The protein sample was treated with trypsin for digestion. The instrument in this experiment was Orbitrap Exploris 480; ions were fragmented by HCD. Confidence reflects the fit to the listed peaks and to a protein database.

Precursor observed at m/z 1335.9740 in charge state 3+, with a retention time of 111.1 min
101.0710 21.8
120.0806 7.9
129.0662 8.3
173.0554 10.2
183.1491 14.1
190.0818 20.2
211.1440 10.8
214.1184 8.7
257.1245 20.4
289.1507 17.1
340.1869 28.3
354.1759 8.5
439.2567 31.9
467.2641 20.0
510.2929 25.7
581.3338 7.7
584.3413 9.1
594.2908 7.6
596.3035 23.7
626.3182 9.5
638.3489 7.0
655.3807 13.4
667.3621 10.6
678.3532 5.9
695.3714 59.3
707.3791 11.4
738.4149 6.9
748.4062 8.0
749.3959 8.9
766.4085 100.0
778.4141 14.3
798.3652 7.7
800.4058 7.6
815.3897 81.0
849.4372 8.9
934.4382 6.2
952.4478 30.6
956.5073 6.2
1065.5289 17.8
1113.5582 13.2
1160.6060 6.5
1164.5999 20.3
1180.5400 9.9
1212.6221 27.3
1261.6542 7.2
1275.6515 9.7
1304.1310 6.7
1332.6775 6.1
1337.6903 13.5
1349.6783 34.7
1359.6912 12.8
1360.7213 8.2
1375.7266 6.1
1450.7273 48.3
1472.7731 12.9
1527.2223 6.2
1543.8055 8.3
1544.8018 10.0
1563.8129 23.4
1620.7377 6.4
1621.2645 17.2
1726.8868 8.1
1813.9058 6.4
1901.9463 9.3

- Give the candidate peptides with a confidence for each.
  AGQPIEVAPSYVFLAC[Carbamidomethyl]NQC[Carbamidomethyl]SSYITGQVLHPN[Deamidated]GGTVVNG
Confidence: very likely, 85%

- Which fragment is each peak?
  766.41: b8, 815.39: y9, 695.37: b7, 1450.73: y15, 1349.68: y14, 439.26: internal PIEV, 952.45: y10, 340.19: internal PIE, 1212.62: b12, 510.29: internal PIEVA, 596.30: b6, 1563.81: y16, 101.07: a2, 257.12: b3, 1164.60: y12, 190.08: y2, 467.26: b5, 1065.53: y11, 289.15: y3, 183.15: internal PI-CO, 1113.56: b11, 1472.77: b14, 1359.69: b13, 707.38: internal PSYVFL, 211.14: internal PI, 173.06: y2-NH3, 1544.80: b15 iso1, 214.12: internal VN, 354.18: b4, 129.07: b2, 1543.81: b15, 1726.89: y17, 120.08: imm(F), 798.37: y9-NH3, 594.29: internal PSYVF, 738.41: a8, 1813.91: y18, 934.44: y10-H2O

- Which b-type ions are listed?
  b2, b3, b4, b5, b6, b7, b8, b11, b12, b13, b14 and b15.

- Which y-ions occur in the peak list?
  y2, y3, y9, y10, y11, y12, y14, y15, y16, y17 and y18.